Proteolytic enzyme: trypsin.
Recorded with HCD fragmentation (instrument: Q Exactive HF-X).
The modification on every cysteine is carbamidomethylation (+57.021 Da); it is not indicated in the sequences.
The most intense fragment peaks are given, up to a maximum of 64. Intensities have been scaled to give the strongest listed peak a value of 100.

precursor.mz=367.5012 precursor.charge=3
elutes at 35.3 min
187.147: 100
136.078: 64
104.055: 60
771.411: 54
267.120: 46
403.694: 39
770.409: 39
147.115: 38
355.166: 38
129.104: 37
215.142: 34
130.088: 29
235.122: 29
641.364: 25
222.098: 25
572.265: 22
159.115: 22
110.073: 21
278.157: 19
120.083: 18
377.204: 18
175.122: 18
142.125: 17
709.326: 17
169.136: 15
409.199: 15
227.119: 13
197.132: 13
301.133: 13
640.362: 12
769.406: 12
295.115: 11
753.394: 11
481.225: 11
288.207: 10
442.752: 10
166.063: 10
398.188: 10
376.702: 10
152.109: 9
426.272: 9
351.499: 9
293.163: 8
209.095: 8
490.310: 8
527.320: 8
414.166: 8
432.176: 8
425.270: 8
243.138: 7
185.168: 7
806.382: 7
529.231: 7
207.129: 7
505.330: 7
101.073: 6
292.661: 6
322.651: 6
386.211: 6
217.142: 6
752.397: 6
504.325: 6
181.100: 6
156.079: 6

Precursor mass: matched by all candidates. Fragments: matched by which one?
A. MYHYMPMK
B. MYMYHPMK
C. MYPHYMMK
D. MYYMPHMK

MYPHYMMK, listed as C. Match counts for b and y ions: 6 for A, 5 for B, 10 for C and 5 for D.

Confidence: 0.99
Identified fragments: 104.055: imm(M); 110.073: imm(H); 129.104: y1-H2O+; 130.088: y1-NH3+; 136.078: imm(Y); 147.115: y1+; 267.120: a2+; 278.157: y2+; 295.115: b2+; 355.166: y5++; 398.188: int YPH; 403.694: y6++; 409.199: y3+; 432.176: int HYM; 529.231: b4+; 572.265: y4+; 709.326: y5+; 806.382: y6+